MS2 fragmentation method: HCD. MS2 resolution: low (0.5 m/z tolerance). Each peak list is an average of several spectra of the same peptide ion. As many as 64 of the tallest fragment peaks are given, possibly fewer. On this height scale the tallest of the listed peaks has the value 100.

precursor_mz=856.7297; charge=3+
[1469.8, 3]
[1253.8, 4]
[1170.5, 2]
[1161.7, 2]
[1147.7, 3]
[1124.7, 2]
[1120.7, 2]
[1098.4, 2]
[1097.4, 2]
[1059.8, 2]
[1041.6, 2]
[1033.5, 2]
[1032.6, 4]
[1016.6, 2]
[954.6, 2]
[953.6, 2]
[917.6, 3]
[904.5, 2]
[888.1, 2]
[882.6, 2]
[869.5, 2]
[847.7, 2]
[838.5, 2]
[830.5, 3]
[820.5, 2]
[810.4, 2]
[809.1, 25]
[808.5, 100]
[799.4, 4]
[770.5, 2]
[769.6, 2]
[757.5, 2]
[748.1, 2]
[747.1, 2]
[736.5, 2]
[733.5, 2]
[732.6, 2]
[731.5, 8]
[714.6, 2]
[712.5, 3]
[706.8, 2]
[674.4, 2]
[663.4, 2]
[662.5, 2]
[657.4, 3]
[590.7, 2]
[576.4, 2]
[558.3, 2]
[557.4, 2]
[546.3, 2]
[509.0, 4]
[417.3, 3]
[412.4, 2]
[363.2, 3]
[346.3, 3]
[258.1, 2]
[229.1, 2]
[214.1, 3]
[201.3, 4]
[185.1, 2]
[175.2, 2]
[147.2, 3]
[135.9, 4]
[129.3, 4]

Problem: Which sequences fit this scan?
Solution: VEPYMHQVLM[Oxidation]YEDSVGQEAAQK
P(correct): 0.85
Other contenders: VEPYM[Oxidation]HQVLMYEDSVGQEAAQK (0.15)
The site of the modification is ambiguous.

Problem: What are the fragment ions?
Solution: y(1) +K at 147.2, y(3) +AQ at 346.3, y(4) +A at 417.3, y(7) +GQE at 731.5, y(8) +V at 830.5, y(9) +S at 917.6, y(10) +D at 1032.6, y(11) +E at 1161.7, b(2) +VE at 229.1, b(20) 2+ at 1147.7, b(21) 3+ +Q at 808.5, y(6)-NH3 at 657.4, a(2) at 201.3, y(7) M+1 at 732.6, y(10) M+1 at 1033.5

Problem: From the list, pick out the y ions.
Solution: y1, y3, y4, y7, y8, y9, y10 and y11.

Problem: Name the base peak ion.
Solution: m/z 808.5 is identified as b(21) 3+, representing the first 21 residues (VEPYMHQVLMYEDSVGQEAAQ), charge 3+.